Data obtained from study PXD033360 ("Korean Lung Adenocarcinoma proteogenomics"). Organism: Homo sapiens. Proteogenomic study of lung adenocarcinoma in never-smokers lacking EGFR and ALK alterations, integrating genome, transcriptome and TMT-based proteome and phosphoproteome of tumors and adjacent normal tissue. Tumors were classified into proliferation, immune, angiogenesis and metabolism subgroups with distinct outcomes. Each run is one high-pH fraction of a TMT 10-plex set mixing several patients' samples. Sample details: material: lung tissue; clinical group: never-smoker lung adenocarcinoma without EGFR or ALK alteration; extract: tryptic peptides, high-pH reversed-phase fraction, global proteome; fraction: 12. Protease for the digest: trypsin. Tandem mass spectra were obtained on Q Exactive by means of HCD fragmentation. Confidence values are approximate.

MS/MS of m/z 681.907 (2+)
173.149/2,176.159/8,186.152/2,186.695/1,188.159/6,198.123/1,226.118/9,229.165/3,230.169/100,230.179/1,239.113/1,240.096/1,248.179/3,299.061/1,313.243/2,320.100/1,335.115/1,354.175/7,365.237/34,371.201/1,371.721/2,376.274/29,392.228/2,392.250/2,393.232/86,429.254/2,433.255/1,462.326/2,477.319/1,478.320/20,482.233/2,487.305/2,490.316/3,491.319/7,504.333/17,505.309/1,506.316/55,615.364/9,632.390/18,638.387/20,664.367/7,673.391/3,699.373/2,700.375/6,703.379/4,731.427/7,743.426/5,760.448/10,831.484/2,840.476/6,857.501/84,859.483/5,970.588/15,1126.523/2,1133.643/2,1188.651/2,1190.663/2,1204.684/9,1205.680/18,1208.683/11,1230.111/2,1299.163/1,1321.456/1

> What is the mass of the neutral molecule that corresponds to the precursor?
1361.799 Da, i.e. (m/z − 1.00728) × 2.

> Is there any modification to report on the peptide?
Yes. To be listed: a TMT 6/10/11-plex tag on the N-terminus and a TMT 6/10/11-plex tag on K7.

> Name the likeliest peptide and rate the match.
[TMT6plex]-YLPQQQK[TMT6plex]
Confidence: 90%

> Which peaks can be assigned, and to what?
internal PQ-CO: 198.123
internal PQ: 226.118
whole tag: 230.169
internal PQQ: 354.175
a1: 365.237
y1: 376.274
b1: 393.232
y5++: 429.254
a2: 478.320
internal PQQQ: 482.233
y2-NH3: 487.305
y2: 504.333
b2: 506.316
y3-NH3: 615.364
y3: 632.390
parent-NH3++: 673.391
b4: 731.427
y4-NH3: 743.426
y4: 760.448
a5: 831.484
y5-NH3: 840.476
y5: 857.501
b5: 859.483
y6: 970.588